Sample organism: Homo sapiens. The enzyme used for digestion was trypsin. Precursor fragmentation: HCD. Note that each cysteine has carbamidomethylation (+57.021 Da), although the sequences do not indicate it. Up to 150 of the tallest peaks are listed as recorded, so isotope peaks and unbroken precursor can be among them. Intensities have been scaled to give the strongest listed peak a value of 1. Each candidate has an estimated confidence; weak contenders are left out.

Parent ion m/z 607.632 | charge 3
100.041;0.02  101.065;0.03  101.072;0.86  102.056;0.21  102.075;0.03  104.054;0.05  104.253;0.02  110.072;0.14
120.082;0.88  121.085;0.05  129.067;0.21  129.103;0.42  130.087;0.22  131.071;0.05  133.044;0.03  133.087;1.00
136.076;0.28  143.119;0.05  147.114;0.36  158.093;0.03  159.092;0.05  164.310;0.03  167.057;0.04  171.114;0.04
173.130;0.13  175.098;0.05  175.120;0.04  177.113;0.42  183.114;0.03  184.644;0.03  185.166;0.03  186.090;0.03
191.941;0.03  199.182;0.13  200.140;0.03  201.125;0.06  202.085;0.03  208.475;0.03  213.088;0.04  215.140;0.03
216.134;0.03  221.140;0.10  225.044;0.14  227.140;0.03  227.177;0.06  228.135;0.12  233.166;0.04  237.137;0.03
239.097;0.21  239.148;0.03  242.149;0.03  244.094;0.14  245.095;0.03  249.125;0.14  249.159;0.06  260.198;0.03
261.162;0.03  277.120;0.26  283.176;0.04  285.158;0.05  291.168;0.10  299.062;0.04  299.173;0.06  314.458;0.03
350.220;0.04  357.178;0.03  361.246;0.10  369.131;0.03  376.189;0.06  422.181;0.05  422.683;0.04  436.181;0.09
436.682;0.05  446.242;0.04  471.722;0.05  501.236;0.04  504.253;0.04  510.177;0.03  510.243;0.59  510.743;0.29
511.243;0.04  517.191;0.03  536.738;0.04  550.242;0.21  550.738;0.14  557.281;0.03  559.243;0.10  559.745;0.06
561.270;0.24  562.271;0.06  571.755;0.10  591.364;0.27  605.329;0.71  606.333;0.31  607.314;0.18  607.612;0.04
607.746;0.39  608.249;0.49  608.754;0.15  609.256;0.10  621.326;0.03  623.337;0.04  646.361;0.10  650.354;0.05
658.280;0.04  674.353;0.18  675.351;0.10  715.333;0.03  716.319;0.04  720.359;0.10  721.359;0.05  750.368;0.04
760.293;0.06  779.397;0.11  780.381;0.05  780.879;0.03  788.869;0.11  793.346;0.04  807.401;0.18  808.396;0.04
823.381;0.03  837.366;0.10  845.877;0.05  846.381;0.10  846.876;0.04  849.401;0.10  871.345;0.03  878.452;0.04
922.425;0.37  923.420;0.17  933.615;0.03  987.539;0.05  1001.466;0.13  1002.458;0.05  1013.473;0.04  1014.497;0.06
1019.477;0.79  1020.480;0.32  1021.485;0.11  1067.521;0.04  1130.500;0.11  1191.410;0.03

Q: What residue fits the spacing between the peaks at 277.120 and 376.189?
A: That is a gap of 99.069, so it matches valine (V) (residue mass 99.068).

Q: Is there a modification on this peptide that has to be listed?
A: Yes, namely deamidation on N9.

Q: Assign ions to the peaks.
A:
| m/z | ion |
|---|---|
| 147.114 | y1 +K |
| 260.198 | y2 +L |
| 361.246 | y3 +T |
| 621.326 | y5 +EM |
| 750.368 | y6 +E |
| 807.401 | y7 +G |
| 922.425 | y8 +N(+0.98) |
| 1019.477 | y9 +P |
| 510.243 | y9 2+ |
| 277.120 | b2 +FE |
| 376.189 | b3 +V |
| 504.253 | b4 +Q |
| 561.270 | b5 +G |
| 674.353 | b6 +L |
| 1014.497 | b9 +QPN(+0.98) |
| 129.103 | y1-H2O |
| 130.087 | y1-NH3 |
| 1001.466 | y9-H2O |
| 501.236 | y9-H2O 2+ |
| 1130.500 | y10-NH3 |
| 249.125 | a2 |
| 646.361 | a6 |
| 285.158 | VQG internal |
| 299.173 | QGL internal |
| 357.178 | EVQ internal |
| 101.072 | immonium Q |
| 102.056 | immonium E |
| 104.054 | immonium M |
| 120.082 | immonium F |
| 102.075 | immonium Q M+1 |
| 121.085 | immonium F M+1 |
| 510.743 | y9 2+ M+1 |
| 511.243 | y9 2+ M+2 |
| 562.271 | b5 M+1 |
| 675.351 | b6 M+1 |
| 923.420 | y8 M+1 |
| 1020.480 | y9 M+1 |
| 1021.485 | y9 M+2 |

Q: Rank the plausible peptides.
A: FEVQGLQPN(+0.98)GEEMTLK (prob. 0.99)

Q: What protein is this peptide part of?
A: Ubiquitin-like modifier-activating enzyme 1 (UBA1, P22314), residues 958 to 973.

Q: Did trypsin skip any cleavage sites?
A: No missed cleavages.